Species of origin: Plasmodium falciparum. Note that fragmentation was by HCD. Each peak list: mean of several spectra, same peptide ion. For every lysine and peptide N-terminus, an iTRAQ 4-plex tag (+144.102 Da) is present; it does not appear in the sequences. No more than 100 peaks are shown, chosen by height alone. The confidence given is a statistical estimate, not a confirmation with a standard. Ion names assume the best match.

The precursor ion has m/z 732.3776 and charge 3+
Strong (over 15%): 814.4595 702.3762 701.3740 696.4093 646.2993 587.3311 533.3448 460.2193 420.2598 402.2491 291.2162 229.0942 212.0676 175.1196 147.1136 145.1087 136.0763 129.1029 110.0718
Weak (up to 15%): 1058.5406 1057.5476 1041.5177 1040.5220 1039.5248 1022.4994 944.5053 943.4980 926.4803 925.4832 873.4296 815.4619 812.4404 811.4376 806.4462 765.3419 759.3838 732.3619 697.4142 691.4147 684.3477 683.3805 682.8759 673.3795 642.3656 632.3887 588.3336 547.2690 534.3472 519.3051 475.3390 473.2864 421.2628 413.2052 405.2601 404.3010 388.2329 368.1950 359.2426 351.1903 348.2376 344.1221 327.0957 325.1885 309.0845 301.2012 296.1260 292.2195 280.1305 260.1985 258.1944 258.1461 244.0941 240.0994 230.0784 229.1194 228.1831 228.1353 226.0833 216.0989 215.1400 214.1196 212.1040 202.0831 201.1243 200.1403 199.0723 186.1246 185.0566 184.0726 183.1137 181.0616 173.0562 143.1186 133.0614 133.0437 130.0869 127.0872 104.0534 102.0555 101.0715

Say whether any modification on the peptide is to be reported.
Modifications to report: none.

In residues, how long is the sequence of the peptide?
16 residues.

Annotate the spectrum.
y1 = 291.2162; y2 = 420.2598; y3 = 533.3448; y4 = 696.4093; y5 = 811.4376; y6 = 925.4832; y7 = 1039.5248; b1 = 258.1944; b2 = 359.2426; b3 = 473.2864; b4 = 587.3311; b5 = 701.3740; b6 = 814.4595; b7 = 943.4980; b8 = 1057.5476; y2-H2O = 402.2491; y7-NH3 = 1022.4994; b5-NH3 = 684.3477; b7-NH3 = 926.4803; a5 = 673.3795; internal NV-CO = 186.1246; internal NI-CO = 200.1403; internal ND-CO = 202.0831; internal NV = 214.1196; internal TN = 216.0989; internal EN-H2O = 226.0833; internal NI = 228.1353; internal NN = 229.0942; internal ND = 230.0784; internal EN = 244.0941; internal NND = 344.1221; immonium E = 102.0555; immonium Y = 136.0763; intact tag = 145.1087; y1 M+1 = 292.2195; y2 M+1 = 421.2628; y3 M+1 = 534.3472; b4 M+1 = 588.3336; y4 M+1 = 697.4142; b5 M+1 = 702.3762; y5 M+1 = 812.4404; b6 M+1 = 815.4619; b7 M+1 = 944.5053; y7 M+1 = 1040.5220; y7 M+2 = 1041.5177; b8 M+1 = 1058.5406

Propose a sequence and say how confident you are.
{"LTNNNIENVNNDYLEK": 0.99}

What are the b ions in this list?
b1, b2, b3, b4, b5, b6, b7 and b8.

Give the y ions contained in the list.
y1, y2, y3, y4, y5, y6 and y7.

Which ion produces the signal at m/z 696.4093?
The peak at m/z 696.4093 comes from y4, that is, the last 4 residues (YLEK), charge 1+.